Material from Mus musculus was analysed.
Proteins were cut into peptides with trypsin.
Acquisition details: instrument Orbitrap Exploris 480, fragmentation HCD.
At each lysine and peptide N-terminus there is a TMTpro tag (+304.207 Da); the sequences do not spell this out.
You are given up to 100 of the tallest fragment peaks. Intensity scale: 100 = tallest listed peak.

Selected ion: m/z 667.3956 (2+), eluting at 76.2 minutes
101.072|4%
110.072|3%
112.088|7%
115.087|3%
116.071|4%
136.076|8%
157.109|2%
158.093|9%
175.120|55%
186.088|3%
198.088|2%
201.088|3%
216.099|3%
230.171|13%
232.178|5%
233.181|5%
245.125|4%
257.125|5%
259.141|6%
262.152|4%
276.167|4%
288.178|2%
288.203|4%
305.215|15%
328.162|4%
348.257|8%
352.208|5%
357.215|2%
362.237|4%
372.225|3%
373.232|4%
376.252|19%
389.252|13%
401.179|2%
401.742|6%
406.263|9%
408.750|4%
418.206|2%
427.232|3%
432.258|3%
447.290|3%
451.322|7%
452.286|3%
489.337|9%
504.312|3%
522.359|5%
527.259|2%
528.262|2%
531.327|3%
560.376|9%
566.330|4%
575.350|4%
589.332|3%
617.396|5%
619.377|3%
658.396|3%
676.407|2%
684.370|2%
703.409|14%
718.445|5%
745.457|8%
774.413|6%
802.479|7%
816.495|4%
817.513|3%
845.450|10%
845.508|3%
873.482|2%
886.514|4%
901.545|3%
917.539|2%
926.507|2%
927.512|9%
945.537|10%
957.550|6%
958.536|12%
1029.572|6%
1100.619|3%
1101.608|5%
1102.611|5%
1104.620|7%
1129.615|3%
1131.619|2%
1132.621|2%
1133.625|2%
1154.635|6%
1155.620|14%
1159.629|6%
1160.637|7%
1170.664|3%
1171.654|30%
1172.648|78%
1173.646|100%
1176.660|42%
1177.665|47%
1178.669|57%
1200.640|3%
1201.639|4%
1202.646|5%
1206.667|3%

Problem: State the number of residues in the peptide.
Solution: A total of 10 residues.

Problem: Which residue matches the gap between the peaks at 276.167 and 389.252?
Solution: Between the peaks lies a gap of 113.085, matching leucine or isoleucine (L/I), for which the residue mass is 113.084.

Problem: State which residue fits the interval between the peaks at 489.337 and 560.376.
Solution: The observed gap, 71.039, agrees with the residue mass of alanine (A), 71.037.

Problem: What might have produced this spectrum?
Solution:
* ALAGQAELTR (very strong, 99%)

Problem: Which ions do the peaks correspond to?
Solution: 101.072 (imm(Q)), 112.088 (imm(R-NH3)), 157.109 (y1-H2O), 158.093 (y1-NH3), 175.120 (y1), 257.125 (int. AGQ), 259.141 (y2-NH3), 276.167 (y2), 305.215 (tag ion), 328.162 (int. AGQA), 348.257 (a1), 372.225 (y3-NH3), 376.252 (b1), 389.252 (y3), 489.337 (b2), 560.376 (b3), 589.332 (y5), 617.396 (b4), 745.457 (b5), 774.413 (y7), 816.495 (b6), 845.450 (y8), 917.539 (a7), 945.537 (b7), 958.536 (y9)
Apparently also in the isolation window: AAGAQVVAVSR [z=2] - 262.152 (y2), 432.258 (y4), 447.290 (b2), 504.312 (b3), 531.327 (y5), 575.350 (b4), 703.409 (b5), 802.479 (b6), 886.514 (y9), 901.545 (b7), 957.550 (y10)